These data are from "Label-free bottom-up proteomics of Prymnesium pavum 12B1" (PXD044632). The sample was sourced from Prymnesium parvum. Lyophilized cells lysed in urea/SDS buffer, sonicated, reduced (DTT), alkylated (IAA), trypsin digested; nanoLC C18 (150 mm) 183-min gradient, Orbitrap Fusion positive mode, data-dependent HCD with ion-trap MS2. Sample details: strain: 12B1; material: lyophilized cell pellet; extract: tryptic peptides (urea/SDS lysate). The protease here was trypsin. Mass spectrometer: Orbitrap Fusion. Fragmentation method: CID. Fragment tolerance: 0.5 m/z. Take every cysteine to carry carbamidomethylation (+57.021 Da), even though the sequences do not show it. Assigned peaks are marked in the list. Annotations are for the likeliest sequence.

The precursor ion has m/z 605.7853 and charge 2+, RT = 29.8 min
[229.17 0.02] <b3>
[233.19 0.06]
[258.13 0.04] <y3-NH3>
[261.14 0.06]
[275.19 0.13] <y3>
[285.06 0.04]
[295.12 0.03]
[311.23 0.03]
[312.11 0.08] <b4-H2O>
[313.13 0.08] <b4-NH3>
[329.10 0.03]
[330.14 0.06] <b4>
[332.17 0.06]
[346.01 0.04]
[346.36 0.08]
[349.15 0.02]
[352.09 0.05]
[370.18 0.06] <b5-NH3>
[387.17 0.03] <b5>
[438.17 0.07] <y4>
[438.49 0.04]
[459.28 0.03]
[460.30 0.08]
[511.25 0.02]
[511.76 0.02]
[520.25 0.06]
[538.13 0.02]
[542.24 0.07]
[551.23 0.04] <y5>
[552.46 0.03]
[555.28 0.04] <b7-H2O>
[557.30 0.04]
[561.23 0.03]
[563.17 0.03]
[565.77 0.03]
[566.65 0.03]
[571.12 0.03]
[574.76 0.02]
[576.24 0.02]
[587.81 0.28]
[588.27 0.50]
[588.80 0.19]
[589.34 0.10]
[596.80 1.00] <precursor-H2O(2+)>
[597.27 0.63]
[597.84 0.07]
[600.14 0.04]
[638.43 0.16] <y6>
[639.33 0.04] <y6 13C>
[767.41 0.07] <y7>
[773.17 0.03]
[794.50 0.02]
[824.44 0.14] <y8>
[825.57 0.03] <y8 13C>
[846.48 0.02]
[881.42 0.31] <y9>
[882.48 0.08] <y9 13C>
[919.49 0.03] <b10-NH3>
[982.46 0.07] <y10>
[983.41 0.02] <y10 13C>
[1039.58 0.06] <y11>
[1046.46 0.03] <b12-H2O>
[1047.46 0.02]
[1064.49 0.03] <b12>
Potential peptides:
1) GNGTGGESIYGAK - secure
Molecular formula: C50H79N15O20
Calculated monoisotopic mass: 1209.5626 Da
Error: -5.4 ppm
Intensity explained: 48%
Bonds covered: 10 of 12
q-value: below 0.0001
Protein: Peptidyl-prolyl cis-trans isomerase (AB1Y20_022362, A0AB34JIL1)
Measured neutral mass: 1209.556 Da